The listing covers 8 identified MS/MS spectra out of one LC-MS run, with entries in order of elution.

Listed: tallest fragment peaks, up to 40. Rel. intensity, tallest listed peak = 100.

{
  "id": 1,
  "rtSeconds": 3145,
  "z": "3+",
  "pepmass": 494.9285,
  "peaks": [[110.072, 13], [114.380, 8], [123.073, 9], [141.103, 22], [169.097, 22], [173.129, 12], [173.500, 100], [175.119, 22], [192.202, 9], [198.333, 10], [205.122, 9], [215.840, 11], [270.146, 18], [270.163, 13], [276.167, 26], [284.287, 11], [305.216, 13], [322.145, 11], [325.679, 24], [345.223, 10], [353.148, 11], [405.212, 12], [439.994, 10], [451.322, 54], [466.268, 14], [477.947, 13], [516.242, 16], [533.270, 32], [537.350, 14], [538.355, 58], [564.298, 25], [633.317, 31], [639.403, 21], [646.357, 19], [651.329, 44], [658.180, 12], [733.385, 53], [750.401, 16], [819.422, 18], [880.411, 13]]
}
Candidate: [+304.2071]-DSGSVSLQETR (confidence 99%)
Protein's organism: Mus musculus; Residues the ladder does not order: D1-G3
What each peak is: 733.385 -> y6, 651.329 -> b4, 533.270 -> y4, 633.317 -> b4-H2O, 276.167 -> y2, 564.298 -> b3, 175.119 -> y1, 646.357 -> y5, 819.422 -> b6-H2O, 750.401 -> b5, 516.242 -> y4-NH3, 305.216 -> tag ion, 405.212 -> y3

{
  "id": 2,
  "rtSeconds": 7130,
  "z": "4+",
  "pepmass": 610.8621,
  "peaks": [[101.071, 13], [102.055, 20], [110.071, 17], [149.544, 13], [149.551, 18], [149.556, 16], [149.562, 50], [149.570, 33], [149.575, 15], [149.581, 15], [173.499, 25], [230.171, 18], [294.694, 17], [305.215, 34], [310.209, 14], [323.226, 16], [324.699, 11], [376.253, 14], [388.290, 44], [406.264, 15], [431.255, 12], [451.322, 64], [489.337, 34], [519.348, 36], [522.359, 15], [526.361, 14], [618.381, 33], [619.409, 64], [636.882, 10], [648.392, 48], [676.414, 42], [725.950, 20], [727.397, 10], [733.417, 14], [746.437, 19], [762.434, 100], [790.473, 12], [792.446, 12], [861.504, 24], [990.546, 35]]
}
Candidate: [+304.2071]-TLENVEVNGEK[+304.2071]PAK[+304.2071] (confidence 99%)
Protein's organism: Mus musculus; Residues the ladder does not order: N8-E10
What each peak is: 762.434 -> b4, 619.409 -> y3, 451.322 -> y1, 648.392 -> b3, 676.414 -> y7++, 519.348 -> b2, 990.546 -> b6, 305.215 -> tag ion, 861.504 -> b5, 102.055 -> imm(E), 725.950 -> y8++, 522.359 -> y2, 406.264 -> b1, 526.361 -> y4++, 733.417 -> int NGEK[+304.2071], 310.209 -> y3++, 790.473 -> y9++

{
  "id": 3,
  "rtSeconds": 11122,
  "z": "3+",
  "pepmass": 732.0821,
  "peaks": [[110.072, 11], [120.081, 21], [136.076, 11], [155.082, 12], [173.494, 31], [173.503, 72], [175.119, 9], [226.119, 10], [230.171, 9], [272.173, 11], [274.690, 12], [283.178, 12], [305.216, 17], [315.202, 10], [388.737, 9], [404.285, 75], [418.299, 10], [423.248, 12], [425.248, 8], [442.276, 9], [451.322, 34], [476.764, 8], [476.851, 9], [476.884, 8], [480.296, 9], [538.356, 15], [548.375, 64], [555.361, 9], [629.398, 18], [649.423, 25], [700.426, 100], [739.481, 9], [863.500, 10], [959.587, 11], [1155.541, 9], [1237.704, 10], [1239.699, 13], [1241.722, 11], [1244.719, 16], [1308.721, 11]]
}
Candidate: [+304.2071]-VPQFSVGESPGGVTPK[+304.2071] (confidence 90%)
Protein's organism: Mus musculus; Residues the ladder does not order: P2-Q3, F4-S5, V6-S9, P10-V13
What each peak is: 404.285 -> b1, 548.375 -> y2, 451.322 -> y1, 649.423 -> y3, 120.081 -> imm(F), 629.398 -> b3, 305.216 -> tag ion, 274.690 -> y2++, 959.587 -> y7, 863.500 -> b5, 480.296 -> y7++

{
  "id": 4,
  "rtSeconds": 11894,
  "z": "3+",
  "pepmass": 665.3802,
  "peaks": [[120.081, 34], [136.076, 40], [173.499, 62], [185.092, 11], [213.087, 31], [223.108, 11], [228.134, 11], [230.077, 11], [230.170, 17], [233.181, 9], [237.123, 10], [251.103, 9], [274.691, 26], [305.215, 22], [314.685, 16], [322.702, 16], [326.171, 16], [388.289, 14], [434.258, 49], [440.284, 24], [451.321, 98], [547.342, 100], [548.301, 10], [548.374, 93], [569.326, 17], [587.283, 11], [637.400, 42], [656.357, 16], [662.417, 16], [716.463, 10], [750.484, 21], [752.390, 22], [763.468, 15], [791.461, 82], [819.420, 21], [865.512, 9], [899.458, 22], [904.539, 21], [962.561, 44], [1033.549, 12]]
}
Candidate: [+304.2071]-EIPFINDQANPK[+304.2071] (confidence 99%)
Protein's organism: Mus musculus; Residues the ladder does not order: P3-F4, N6-A9
What each peak is: 547.342 -> b2, 451.321 -> y1, 548.374 -> y2, 791.461 -> b4, 434.258 -> b1, 120.081 -> imm(F), 274.691 -> y2++, 305.215 -> tag ion, 904.539 -> b5, 662.417 -> y3, 763.468 -> a4, 587.283 -> int PFIND, 230.077 -> int ND, 228.134 -> int IN
Looks chimeric with: [+304.2071]-TYSYLTPDLWK[+304.2071] (3+), giving 569.326 -> b2, 637.400 -> y2, 656.357 -> b3, 750.484 -> y3, 819.420 -> b4, 865.512 -> y4, 962.561 -> y5, 1033.549 -> b6

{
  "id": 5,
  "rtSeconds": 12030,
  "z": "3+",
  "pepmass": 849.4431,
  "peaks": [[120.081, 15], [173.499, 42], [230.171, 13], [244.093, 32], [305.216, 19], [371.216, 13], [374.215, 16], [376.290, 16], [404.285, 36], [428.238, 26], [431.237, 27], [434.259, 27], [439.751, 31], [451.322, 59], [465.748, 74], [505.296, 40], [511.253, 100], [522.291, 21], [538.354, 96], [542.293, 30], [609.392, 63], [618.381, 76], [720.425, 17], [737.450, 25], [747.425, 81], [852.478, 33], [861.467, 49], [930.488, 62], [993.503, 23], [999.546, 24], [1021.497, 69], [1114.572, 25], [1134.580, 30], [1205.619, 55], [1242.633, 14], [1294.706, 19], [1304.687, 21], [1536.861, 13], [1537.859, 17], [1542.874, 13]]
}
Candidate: [+304.2071]-EALENC[+57.0215]IAVQDFDQASK[+304.2071] (confidence 99%)
Protein's organism: Mus musculus; Residues the ladder does not order: none
What each peak is: 538.354 -> y2, 747.425 -> b4, 618.381 -> b3, 1021.497 -> b6, 609.392 -> y3, 451.322 -> y1, 1205.619 -> b8, 861.467 -> b5, 505.296 -> b2, 852.478 -> y5, 244.093 -> int EN, 1134.580 -> b7, 434.259 -> b1, 1114.572 -> y7, 737.450 -> y4, 999.546 -> y6, 993.503 -> a6, 1304.687 -> b9, 305.216 -> tag ion, 720.425 -> y4-NH3, 120.081 -> imm(F), 1242.633 -> y8

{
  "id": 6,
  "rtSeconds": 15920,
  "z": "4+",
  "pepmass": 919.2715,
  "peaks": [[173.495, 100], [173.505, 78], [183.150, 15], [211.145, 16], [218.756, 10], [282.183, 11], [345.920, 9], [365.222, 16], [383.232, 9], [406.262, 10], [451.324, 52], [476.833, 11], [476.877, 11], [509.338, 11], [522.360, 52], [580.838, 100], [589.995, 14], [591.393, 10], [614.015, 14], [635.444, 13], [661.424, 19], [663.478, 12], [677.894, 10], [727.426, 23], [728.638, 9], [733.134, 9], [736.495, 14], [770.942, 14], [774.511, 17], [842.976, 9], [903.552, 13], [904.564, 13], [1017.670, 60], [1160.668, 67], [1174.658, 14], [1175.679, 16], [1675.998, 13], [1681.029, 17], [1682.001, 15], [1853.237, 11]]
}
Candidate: [+304.2071]-RPSSSILDPPVSSGTASSSAQALGVPLATIAK[+304.2071] (confidence 90%)
Residues the ladder does not order: R1-D8, S13-G14, T15-V25, P26-A28
What each peak is: 580.838 -> b8++, 1160.668 -> b8, 1017.670 -> y7, 451.324 -> y1, 522.360 -> y2, 727.426 -> b11++, 211.145 -> int PL, 183.150 -> int PL-CO, 770.942 -> b12++, 736.495 -> y4, 635.444 -> y3, 282.183 -> int PLA, 509.338 -> y7++, 677.894 -> b10++, 842.976 -> b14++, 383.232 -> int PLAT

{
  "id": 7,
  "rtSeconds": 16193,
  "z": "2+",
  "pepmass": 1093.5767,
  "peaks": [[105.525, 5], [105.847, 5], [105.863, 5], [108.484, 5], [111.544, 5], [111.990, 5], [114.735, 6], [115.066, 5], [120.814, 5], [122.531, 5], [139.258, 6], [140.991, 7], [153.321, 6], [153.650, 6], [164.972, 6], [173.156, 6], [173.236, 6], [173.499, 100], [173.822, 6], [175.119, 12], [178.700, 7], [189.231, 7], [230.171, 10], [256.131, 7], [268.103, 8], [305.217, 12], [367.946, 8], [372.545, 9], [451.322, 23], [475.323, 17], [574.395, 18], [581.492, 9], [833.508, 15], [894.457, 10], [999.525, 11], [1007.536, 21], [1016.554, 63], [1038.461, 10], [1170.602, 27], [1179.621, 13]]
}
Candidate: [+304.2071]-GLVC[+57.0215]C[+57.0215]LYPPGAFVSVSR (confidence 90%)
Protein's organism: Mus musculus; Residues the ladder does not order: G1-L2, P8-S16
What each peak is: 1016.554 -> y10, 1170.602 -> b7, 1007.536 -> b6, 574.395 -> b3, 475.323 -> b2, 1179.621 -> y11, 305.217 -> tag ion, 175.119 -> y1, 999.525 -> y10-NH3, 894.457 -> b5

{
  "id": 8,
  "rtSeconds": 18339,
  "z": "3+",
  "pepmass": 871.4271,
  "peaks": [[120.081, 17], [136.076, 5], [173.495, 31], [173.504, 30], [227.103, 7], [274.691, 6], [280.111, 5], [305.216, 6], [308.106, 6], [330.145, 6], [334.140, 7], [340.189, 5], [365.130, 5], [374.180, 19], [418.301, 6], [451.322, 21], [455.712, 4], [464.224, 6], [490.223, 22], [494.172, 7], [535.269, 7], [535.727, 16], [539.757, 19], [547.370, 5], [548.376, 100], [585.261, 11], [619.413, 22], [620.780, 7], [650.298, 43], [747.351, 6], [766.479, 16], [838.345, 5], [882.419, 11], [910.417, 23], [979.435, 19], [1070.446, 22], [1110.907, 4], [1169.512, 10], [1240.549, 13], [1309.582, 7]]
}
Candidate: [+304.2071]-DDDPYC[+57.0215]VAC[+57.0215]FGELFAPK[+304.2071] (confidence 99%)
Protein's organism: Mus musculus; Residues the ladder does not order: D1-D2, C9-L13
What each peak is: 548.376 -> y2, 650.298 -> b3, 910.417 -> b5, 619.413 -> y3, 1070.446 -> b6, 451.322 -> y1, 120.081 -> imm(F), 766.479 -> y4, 1240.549 -> b8, 882.419 -> a5, 1169.512 -> b7, 334.140 -> int FGE, 535.269 -> b2, 494.172 -> int C[+57.0215]FGE, 747.351 -> b4, 305.216 -> tag ion, 308.106 -> int C[+57.0215]F, 274.691 -> y2++, 365.130 -> int C[+57.0215]FG, 280.111 -> int C[+57.0215]F-CO, 136.076 -> imm(Y)

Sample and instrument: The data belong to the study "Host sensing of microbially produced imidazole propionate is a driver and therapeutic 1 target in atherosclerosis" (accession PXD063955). Source organism: Mus musculus. The enzyme used for digestion was trypsin. Mass spectrometer Orbitrap Fusion, fragmentation HCD.